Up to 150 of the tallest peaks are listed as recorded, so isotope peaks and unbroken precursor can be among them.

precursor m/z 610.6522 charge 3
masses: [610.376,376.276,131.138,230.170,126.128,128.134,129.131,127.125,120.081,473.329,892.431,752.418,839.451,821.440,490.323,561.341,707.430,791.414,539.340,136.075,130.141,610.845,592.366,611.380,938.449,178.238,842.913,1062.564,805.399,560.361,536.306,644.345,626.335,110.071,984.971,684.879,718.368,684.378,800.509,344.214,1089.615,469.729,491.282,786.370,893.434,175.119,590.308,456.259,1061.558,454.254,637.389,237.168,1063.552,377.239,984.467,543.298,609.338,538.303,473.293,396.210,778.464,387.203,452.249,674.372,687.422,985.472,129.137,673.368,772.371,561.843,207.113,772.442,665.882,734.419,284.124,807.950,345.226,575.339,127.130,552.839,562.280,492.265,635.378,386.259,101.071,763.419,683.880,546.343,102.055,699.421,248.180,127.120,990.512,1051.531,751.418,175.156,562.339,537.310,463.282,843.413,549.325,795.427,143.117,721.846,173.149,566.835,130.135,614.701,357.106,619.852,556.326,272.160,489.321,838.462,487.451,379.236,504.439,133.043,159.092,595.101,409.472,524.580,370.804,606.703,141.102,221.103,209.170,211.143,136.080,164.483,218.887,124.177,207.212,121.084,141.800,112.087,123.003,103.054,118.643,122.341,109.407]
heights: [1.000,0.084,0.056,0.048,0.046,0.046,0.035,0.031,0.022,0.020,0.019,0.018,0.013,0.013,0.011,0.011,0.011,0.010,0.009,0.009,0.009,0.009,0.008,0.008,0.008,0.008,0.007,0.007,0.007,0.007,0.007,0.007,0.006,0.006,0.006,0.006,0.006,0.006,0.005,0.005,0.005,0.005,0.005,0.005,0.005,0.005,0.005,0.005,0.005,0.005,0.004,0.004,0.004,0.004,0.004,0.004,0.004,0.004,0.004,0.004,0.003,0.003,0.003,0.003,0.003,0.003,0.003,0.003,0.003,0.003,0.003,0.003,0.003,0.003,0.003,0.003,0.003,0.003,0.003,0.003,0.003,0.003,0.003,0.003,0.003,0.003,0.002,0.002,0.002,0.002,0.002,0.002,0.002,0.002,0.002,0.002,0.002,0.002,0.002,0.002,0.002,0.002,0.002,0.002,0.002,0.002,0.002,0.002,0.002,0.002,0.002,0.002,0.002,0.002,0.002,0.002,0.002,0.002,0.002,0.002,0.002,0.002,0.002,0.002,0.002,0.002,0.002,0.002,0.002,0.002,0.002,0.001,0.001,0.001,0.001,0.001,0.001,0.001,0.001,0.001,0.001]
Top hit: (+229.16)-FLFDSVSSQNMGLR
How sure: 99%
Close rivals: none
Molecular formula: C78[13C]4H129N20[15N]O24S | Calculated monoisotopic mass: 1828.9345 Da | Cleavages seen: 11 of 13 | Taxon: Felis catus | Measured neutral mass: 1828.935 Da
Annotated peaks:
* 101.071 = imm. Q
* 112.087 = imm. R-NH3
* 120.081 = imm. F
* 121.084 = imm. F M+1
* 126.128 = tag reporter
* 127.120 = tag reporter
* 127.125 = tag reporter
* 127.130 = tag reporter
* 128.134 = tag reporter
* 129.131 = tag reporter
* 129.137 = tag reporter
* 130.135 = tag reporter
* 130.141 = tag reporter
* 131.138 = tag reporter
* 175.119 = y1+
* 230.170 = cleaved tag
* 345.226 = y3+
* 377.239 = b1+
* 490.323 = b2+
* 590.308 = y5+
* 637.389 = b3+
* 718.368 = y6+
* 752.418 = b4+
* 805.399 = y7+
* 821.440 = b5-H2O+
* 839.451 = b5+
* 892.431 = y8+
* 893.434 = y8+ M+1

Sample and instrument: The specimen is from Felis catus. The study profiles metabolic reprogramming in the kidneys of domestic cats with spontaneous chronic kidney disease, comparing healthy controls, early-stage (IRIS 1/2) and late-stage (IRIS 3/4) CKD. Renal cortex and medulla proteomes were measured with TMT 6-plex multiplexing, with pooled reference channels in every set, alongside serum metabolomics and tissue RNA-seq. The digestion used trypsin. Instrument of acquisition: Orbitrap Fusion Lumos.